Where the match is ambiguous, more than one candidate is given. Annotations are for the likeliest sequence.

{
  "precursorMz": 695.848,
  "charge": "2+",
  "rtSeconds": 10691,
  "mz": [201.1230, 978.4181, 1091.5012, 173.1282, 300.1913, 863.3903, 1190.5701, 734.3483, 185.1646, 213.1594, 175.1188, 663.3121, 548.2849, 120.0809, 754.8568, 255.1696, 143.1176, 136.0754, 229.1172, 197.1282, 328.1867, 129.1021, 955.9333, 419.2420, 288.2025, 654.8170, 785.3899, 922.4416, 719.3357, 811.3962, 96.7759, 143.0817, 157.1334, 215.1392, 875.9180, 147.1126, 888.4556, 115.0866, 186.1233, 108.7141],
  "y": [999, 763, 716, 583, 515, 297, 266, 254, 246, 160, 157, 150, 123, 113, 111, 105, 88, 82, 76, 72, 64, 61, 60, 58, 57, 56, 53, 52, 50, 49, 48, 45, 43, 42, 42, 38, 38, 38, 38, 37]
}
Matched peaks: 175.1188 [y1] | 288.2025 [y2] | 419.2420 [y3] | 548.2849 [y4] | 663.3121 [y5] | 734.3483 [y6] | 863.3903 [y7] | 978.4181 [y8] | 1091.5012 [y9] | 1190.5701 [y10] | 201.1230 [b2] | 300.1913 [b3] | 173.1282 [a2] | 185.1646 [internal LV-CO] | 213.1594 [internal LV] | 229.1172 [internal LD] | 328.1867 [internal VLD]
Rank 1: SLVLDEADEMLR, 99%
Modifications: none; Chemical formula: C58H99N15O22S; Calculated mass: 1389.6810 Da; Intensity explained: 80%; Observed mass: 1389.681 Da; Order not fixed by the main ion series: S1-L2

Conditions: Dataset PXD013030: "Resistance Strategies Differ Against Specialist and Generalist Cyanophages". Sample details: organism: Synechococcus; treatment: cyanophage infection. The enzyme used for digestion was trypsin. Spectra were recorded on Q Exactive using HCD fragmentation.